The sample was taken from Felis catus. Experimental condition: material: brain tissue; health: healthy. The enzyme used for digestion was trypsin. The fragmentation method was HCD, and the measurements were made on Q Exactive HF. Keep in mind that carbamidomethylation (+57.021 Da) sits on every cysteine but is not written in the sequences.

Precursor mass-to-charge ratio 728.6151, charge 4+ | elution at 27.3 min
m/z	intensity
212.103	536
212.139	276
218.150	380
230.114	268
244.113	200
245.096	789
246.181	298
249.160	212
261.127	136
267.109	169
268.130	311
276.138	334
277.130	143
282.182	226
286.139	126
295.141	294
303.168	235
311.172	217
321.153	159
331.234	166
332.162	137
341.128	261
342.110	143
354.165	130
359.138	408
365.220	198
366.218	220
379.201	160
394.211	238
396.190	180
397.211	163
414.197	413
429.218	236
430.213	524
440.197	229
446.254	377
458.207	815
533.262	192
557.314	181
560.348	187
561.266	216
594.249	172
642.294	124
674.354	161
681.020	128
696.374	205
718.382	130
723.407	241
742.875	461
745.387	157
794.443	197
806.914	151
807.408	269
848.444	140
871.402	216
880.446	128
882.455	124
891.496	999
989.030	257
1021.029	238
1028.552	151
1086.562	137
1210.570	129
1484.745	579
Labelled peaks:
y(8): 891.496
b(4): 458.207
b(2): 245.096
y(13): 1484.745
int(PN): 212.103
a(4): 430.213
y(13)^2: 742.875
int(PSTQ): 414.197
b(3): 359.138
y(2): 218.150
y(8)^2: 446.254
int(M[Oxidation]K): 276.138
int(PST-H2O): 268.130
b(3)-CH4SO: 295.141
int(TQ): 230.114
b(3)-H2O: 341.128
y(18)-CH4SO^2: 989.030
y(6): 723.407
y(18)^2: 1021.029
b(4)-CH4SO: 394.211
int(PAIM[Oxidation]): 429.218
b(4)-H2O: 440.197
int(PAI): 282.182
int(PNV): 311.172
b(8): 871.402
int(PAYTQ): 561.266
y(7): 794.443
y(5): 560.348
int(PAIM[Oxidation]K): 557.314
int(PTEEH): 594.249
int(EH): 267.109
y(3): 331.234
int(PAYTQI): 674.354
y(14)^2: 806.914
y(9): 1028.552
b(3)-NH3: 342.110
y(15)-CH4SO^2: 848.444
int(PAY): 332.162
int(IM[Oxidation]): 261.127
y(15)^2: 880.446
y(18)^3: 681.020
int(PST): 286.139
b(6): 642.294
Peptide: M[Oxidation]PNVPSTQPAIM[Oxidation]KPTEEHPAYTQIAK (0.99)
Mods: oxidation on M1 and oxidation on M12; Monoisotopic mass: 2910.4256 Da; Share of listed intensity explained: 76%; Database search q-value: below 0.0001; From protein: Secretory carrier-associated membrane protein (SCAMP1, A0ABI7Y9M7); Organism: Felis catus